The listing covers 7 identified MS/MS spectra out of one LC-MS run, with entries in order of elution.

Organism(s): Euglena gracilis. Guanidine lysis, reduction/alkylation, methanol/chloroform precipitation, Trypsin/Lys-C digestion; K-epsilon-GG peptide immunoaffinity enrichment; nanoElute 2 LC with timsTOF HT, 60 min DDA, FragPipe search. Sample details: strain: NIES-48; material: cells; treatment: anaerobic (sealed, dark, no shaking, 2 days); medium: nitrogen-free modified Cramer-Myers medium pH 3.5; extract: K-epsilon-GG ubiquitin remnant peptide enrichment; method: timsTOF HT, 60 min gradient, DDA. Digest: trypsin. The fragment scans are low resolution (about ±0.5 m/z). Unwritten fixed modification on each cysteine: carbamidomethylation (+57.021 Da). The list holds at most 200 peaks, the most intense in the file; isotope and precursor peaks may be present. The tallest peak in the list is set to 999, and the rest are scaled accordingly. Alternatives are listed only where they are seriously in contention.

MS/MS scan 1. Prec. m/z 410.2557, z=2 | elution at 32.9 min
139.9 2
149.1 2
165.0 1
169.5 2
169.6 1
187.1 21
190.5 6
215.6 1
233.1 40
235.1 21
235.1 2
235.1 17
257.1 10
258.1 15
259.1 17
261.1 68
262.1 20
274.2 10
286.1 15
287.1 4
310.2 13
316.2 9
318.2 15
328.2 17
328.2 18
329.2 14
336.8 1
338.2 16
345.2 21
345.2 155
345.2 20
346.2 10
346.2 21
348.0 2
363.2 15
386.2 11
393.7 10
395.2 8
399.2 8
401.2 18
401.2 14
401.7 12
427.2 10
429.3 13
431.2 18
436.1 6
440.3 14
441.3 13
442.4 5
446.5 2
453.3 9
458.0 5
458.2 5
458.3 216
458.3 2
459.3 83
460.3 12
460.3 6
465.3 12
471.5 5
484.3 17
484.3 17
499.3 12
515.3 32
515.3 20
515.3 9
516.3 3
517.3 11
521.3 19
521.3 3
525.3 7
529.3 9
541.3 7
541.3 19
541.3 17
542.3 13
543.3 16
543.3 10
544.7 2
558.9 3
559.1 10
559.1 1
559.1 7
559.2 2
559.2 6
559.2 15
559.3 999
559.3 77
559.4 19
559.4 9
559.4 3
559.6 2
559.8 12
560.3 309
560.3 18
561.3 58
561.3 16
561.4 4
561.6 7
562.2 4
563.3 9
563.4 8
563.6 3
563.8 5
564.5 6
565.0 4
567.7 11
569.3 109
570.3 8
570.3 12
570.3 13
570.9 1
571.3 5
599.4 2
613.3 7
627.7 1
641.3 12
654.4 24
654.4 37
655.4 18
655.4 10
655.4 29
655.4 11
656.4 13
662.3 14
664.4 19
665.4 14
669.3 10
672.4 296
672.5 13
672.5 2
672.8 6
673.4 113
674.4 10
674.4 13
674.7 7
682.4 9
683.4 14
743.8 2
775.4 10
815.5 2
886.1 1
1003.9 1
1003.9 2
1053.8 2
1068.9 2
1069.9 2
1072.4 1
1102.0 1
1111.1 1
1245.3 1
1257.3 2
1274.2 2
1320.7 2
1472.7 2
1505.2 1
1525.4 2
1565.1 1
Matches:
  FLTLAVR, probable
Molecular formula: C39H66N10O9
Annotated peaks: a(2) at 233.1 | b(2) at 261.1 | y(3) at 345.2 | y(4) at 458.3 | y(5) at 559.3 | y(6)-18 at 654.4 | y(6)-18 isotope at 655.4 | y(6) at 672.4

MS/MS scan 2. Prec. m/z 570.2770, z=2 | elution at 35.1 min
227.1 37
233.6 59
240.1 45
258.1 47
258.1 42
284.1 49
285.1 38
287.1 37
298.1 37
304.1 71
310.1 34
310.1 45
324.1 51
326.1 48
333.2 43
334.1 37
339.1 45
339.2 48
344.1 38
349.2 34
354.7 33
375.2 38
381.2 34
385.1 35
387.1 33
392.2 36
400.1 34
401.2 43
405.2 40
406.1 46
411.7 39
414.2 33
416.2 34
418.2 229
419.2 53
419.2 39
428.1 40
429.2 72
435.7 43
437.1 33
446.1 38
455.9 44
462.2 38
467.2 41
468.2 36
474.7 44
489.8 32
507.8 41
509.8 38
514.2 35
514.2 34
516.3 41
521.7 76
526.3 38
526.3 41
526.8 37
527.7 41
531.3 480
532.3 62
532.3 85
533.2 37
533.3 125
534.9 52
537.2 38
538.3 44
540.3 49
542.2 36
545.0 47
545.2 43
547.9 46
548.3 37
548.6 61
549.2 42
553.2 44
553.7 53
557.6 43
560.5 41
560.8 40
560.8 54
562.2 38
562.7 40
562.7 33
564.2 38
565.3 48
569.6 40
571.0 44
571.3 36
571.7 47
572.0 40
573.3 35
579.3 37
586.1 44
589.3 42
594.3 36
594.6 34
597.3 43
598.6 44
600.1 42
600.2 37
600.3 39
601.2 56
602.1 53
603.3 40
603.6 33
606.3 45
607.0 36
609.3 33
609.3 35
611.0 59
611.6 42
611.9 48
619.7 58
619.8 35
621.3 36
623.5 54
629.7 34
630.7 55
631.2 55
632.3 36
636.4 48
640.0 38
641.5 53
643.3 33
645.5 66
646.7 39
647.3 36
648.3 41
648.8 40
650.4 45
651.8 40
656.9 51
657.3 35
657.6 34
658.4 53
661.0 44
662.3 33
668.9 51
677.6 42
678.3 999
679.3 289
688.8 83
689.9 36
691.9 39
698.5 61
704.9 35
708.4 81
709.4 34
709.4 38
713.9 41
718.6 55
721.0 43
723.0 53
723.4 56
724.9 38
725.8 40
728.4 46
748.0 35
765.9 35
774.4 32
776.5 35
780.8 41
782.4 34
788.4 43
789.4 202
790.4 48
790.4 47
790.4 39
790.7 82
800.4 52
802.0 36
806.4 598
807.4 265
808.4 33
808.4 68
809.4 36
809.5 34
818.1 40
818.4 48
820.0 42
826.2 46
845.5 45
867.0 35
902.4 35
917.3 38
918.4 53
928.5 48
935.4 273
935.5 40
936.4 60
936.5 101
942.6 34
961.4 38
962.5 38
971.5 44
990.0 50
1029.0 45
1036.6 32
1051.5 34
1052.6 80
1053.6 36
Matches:
  GFEQFLNER, confident
Molecular formula: C51H74N14O16
Annotated peaks: y(2) at 304.1 | y(3) at 418.2 | y(3) isotope at 419.2 | b(4) at 462.2 | y(4) at 531.3 | y(4) isotope at 532.3 | b(5) at 609.3 | y(5) at 678.3 | y(5) isotope at 679.3 | y(6)-17 at 789.4 | y(6)-17 isotope at 790.4 | y(6) at 806.4 | y(6) isotope at 807.4 | y(7) at 935.4

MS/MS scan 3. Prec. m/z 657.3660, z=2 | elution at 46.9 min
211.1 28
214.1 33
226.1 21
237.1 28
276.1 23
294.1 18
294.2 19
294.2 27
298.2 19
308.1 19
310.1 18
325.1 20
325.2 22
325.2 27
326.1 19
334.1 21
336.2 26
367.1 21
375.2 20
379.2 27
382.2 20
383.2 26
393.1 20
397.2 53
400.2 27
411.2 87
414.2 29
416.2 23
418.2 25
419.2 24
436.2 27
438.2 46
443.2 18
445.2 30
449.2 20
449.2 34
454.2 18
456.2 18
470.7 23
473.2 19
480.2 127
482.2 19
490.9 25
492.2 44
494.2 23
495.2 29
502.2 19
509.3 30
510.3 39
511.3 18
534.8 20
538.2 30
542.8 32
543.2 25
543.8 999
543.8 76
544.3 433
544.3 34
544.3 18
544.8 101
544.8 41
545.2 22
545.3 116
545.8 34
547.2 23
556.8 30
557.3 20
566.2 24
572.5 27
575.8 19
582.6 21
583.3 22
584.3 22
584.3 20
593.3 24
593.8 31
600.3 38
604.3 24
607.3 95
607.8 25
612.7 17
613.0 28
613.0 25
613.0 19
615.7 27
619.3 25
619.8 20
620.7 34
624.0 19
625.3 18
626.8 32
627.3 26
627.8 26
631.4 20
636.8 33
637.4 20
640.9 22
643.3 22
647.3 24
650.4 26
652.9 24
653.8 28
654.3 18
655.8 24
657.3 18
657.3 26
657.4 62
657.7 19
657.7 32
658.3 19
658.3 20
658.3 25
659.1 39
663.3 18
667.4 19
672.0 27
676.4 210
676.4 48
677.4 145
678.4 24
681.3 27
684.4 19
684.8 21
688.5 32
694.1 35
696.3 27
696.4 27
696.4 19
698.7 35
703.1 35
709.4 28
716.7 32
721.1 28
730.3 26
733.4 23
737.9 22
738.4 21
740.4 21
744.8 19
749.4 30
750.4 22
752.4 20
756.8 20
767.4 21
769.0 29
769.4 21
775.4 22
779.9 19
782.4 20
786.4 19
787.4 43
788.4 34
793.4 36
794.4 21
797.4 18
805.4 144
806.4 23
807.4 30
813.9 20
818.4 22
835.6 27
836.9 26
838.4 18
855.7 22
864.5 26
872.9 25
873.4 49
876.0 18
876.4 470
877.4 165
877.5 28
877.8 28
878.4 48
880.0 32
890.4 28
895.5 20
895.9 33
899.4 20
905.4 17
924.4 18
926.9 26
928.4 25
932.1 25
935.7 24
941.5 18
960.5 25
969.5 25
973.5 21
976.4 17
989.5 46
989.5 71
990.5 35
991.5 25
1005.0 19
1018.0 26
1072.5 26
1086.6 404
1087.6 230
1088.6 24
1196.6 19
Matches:
  AGVPLAEPVWFK, confident
Molecular formula: C65H96N14O15
Annotated peaks: y(2) at 294.2 | b(4) at 325.2 | b(5) at 438.2 | y(3) at 480.2 | b(6) at 509.3 | y(9)^2 at 543.8 | y(5) at 676.4 | y(6)-18 at 787.4 | y(6) at 805.4 | y(7) at 876.4 | y(7) isotope at 877.4 | y(8) at 989.5 | y(8) isotope at 990.5 | y(9) at 1086.6 | y(9) isotope at 1087.6

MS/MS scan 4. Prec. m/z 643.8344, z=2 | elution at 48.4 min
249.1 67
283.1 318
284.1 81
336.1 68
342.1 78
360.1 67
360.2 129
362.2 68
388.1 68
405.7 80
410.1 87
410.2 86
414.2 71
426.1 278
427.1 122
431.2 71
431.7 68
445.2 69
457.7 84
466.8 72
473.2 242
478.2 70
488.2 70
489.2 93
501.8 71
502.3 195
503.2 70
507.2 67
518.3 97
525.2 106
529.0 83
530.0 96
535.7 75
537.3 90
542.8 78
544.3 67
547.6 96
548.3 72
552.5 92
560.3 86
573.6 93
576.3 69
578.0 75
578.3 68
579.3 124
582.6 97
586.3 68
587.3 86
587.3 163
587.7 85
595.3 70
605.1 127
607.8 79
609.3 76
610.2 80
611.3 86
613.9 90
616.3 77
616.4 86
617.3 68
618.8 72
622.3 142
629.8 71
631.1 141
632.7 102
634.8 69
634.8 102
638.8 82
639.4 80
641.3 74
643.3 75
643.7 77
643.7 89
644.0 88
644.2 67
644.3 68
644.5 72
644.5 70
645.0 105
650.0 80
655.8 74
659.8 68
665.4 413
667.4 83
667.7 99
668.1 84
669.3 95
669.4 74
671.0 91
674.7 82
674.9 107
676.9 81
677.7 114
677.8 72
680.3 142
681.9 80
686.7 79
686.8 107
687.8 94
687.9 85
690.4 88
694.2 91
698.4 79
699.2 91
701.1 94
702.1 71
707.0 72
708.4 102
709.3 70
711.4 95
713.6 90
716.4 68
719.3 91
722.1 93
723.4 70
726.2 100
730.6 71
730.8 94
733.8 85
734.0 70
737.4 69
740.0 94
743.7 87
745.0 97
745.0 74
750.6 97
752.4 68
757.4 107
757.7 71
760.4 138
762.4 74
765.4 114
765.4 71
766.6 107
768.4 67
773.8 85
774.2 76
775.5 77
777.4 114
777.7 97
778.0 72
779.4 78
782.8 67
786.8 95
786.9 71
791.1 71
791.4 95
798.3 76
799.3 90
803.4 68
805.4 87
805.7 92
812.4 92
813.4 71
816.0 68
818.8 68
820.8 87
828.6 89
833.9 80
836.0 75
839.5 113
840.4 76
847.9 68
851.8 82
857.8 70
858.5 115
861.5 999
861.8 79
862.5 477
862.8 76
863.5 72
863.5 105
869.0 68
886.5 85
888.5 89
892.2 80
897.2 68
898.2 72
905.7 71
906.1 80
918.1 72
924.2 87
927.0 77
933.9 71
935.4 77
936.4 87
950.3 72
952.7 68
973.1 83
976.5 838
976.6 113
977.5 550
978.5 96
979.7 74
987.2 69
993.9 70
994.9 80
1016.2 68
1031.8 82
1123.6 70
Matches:
  YFDPVYLIEK, probable
Molecular formula: C64H91N11O17
Annotated peaks: a(2) at 283.1 | b(3) at 426.1 | y(4) at 502.3 | y(4) isotope at 503.2 | b(5) at 622.3 | precursor-18^2 at 634.8 | y(5) at 665.4 | y(7) at 861.5 | y(8) at 976.5 | y(9) at 1123.6

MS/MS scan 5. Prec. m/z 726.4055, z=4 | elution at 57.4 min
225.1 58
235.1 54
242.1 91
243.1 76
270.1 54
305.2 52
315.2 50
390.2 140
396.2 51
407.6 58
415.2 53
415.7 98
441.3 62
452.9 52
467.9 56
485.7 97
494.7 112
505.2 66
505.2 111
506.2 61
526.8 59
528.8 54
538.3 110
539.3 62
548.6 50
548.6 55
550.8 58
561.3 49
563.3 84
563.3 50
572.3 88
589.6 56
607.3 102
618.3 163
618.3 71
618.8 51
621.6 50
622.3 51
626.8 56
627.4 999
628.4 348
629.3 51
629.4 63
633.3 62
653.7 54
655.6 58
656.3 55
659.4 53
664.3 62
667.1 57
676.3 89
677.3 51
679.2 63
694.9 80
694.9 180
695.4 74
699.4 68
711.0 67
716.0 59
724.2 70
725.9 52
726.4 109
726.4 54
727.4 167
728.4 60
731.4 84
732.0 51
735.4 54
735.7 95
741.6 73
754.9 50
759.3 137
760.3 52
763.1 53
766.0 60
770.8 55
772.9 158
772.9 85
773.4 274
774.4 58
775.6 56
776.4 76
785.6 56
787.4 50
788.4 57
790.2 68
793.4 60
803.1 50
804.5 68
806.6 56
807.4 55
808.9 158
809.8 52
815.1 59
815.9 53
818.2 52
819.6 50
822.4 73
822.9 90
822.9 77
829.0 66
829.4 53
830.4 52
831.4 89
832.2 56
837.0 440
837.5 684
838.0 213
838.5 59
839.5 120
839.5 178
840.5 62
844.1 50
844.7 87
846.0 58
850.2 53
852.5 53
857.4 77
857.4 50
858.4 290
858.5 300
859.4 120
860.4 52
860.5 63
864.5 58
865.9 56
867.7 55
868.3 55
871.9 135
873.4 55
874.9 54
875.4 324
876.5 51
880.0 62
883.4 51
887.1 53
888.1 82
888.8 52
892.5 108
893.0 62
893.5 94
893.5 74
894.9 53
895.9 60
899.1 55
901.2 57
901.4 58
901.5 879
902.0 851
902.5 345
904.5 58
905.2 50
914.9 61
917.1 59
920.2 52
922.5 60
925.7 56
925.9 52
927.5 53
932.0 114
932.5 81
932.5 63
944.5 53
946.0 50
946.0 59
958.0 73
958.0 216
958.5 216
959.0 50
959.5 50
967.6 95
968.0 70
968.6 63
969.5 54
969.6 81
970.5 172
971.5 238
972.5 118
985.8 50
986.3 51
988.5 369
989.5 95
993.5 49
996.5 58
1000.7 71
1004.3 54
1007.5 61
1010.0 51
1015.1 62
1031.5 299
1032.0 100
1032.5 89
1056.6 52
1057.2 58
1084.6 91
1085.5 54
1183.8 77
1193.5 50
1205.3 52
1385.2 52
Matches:
  QIAKDYGVLIEGAGVALRGLFIIDGEGK, confident
Molecular formula: C132H216N34O39
Annotated peaks: b(2) at 242.1 | y(4) at 390.2 | b(4) at 441.3 | b(9)^2 at 494.7 | y(5) at 505.2 | b(5)-18 at 538.3 | y(6) at 618.3 | y(13)^2 at 694.9 | y(7) at 731.4 | b(7)-17 at 759.3 | b(7)-17 isotope at 760.3 | y(15)^2 at 773.4 | b(7) at 776.4 | y(16)^2 at 808.9 | y(17)^2 at 837.5 | b(8)-17 or y(25)-18^3 at 858.4 | b(8) at 875.4 | b(8) isotope at 876.5 | y(26)^3 at 888.1 | y(18)^2 at 901.5 | y(19)^2 at 958.5 | b(9)-18 at 970.5 | b(9)-17 at 971.5 | b(9)-17 isotope at 972.5 | b(9) at 988.5 | b(9) isotope at 989.5 | y(10)-17 at 1031.5 | b(10)-17 at 1084.6 | b(10)-17 isotope at 1085.5

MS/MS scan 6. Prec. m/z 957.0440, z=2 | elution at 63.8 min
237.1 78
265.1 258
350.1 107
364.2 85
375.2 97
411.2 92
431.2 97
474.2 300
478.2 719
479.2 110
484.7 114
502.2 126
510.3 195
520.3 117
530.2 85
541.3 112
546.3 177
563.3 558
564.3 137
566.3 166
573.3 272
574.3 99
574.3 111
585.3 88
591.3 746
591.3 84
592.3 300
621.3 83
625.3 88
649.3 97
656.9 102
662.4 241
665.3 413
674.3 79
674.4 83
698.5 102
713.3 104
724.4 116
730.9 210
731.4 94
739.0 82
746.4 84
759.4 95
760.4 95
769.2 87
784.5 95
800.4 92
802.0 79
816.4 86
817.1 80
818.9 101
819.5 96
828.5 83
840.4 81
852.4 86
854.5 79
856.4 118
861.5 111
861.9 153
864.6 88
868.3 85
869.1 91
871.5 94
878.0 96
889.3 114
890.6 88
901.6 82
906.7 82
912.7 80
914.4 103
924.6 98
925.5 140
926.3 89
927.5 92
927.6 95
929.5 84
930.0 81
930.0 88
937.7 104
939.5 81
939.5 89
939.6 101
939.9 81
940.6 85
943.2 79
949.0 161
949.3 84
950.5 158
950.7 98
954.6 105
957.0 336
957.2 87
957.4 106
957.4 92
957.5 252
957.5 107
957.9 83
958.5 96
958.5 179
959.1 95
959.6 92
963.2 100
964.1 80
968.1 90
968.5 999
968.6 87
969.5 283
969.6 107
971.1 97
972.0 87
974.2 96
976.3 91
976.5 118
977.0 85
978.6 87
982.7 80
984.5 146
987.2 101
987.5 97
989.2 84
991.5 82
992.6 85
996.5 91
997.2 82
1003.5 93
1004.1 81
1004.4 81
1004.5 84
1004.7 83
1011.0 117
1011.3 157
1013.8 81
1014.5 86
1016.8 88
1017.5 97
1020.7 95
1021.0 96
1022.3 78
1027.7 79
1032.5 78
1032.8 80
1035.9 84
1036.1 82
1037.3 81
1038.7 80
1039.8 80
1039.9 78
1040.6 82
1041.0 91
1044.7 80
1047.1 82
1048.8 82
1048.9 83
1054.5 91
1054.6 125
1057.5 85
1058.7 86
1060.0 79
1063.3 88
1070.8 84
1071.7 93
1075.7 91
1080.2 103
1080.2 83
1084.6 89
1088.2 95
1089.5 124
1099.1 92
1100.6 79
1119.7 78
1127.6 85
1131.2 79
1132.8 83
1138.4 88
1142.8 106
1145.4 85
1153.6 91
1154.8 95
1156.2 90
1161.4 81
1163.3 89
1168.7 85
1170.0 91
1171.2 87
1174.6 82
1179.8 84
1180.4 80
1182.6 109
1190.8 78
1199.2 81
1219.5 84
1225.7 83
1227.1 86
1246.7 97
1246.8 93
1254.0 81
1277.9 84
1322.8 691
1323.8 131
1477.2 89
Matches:
  TYVNLPGAILFTIIYSK, probable
Molecular formula: C93H145N19O24
Annotated peaks: a(2) at 237.1 | b(2) at 265.1 | b(3) at 364.2 | b(4) at 478.2 | b(4) isotope at 479.2 | y(4) at 510.3 | a(5) at 563.3 | b(5)-18 at 573.3 | b(5) at 591.3 | y(6) at 724.4 | b(8) at 816.4 | y(7)-17 at 854.5 | y(7) at 871.5 | b(9) at 929.5 | y(8) at 984.5 | y(10) at 1168.7 | y(11) at 1225.7 | y(12) at 1322.8 | y(12) isotope at 1323.8

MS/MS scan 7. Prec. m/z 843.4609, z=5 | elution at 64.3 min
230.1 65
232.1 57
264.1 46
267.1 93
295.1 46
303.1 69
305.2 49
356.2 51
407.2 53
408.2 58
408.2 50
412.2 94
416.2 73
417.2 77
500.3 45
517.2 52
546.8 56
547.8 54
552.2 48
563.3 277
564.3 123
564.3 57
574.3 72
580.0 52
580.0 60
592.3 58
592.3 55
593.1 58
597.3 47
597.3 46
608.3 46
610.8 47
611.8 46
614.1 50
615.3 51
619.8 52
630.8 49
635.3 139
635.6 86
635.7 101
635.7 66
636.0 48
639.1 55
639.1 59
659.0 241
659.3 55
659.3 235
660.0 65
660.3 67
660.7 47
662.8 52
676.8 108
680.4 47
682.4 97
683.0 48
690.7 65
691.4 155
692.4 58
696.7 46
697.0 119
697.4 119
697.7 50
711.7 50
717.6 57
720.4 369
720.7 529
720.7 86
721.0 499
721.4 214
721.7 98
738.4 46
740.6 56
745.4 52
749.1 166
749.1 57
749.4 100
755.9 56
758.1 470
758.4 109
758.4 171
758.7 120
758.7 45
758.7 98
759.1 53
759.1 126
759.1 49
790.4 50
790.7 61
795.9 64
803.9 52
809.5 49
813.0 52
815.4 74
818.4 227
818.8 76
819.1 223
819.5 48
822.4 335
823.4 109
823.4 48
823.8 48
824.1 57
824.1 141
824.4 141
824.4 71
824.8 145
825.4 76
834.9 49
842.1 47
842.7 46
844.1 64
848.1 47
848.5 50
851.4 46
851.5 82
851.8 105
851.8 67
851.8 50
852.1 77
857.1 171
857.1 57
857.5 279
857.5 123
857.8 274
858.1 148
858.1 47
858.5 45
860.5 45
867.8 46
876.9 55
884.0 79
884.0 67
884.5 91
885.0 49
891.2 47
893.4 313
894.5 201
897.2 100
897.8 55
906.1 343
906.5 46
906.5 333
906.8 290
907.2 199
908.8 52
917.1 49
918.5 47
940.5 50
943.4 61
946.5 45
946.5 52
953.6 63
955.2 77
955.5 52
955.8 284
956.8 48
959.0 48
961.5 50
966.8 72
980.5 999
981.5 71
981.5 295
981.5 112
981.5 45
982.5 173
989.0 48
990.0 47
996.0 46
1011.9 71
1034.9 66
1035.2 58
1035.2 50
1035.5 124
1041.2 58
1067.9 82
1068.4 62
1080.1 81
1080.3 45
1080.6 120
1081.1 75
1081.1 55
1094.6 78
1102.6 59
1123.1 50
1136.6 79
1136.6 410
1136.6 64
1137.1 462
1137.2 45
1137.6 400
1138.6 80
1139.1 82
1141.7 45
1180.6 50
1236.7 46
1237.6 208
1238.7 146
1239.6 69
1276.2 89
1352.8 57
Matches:
  DTRYPIFTFRWLAVHALAIPTVFFLGSISAMQFIQR, confident
Molecular formula: C202H302N50O47S
Annotated peaks: y(2) at 303.1 | y(3) at 416.2 | y(4) at 563.3 | y(4) isotope at 564.3 | y(5) at 691.4 | y(5) isotope at 692.4 | b(18)^3 at 720.7 | y(13)^2 at 749.4 | b(19)^3 at 758.1 | y(6) at 822.4 | y(6) isotope at 823.4 | b(21)^3 at 824.4 | b(22)^3 at 857.5 | y(7) or b(7) at 893.4 | b(23)^3 at 906.1 | y(8) at 980.5 | y(8) isotope at 981.5 | b(18)^2 at 1080.6 | b(19)^2 at 1137.1 | y(10) at 1180.6 | y(11) at 1237.6 | y(11) isotope at 1238.7 | b(22)-18^2 at 1276.2